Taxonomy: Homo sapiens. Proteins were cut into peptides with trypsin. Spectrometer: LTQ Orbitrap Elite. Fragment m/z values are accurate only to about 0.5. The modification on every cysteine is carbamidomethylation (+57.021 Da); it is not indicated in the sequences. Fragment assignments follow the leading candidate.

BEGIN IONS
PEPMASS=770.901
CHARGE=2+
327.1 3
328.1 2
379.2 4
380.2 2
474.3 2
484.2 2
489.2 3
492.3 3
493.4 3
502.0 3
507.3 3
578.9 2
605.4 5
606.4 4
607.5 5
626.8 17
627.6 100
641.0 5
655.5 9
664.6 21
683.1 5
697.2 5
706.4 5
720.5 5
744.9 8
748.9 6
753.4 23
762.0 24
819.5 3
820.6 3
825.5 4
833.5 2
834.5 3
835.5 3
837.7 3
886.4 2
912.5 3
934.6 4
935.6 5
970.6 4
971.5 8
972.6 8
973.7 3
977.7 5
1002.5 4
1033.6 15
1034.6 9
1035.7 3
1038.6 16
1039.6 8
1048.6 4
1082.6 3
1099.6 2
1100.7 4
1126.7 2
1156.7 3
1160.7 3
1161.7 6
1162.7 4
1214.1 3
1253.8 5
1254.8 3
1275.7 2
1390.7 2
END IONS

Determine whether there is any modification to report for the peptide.
Yes. On the peptide: a SILAC label on K14.

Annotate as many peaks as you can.
mz,ion
379.2,y3
474.3,y4-H2O
492.3,y4
578.9,y10 2+
627.6,y11 2+
655.5,y5
762.0,precursor-H2O 2+
825.5,y7
886.4,b9
912.5,y8
1156.7,y10
1253.8,y11
1254.8,y11 isotope
1390.7,b13

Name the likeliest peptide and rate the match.
GTEPPFSGIYLNNK(+4) (confidence 99%)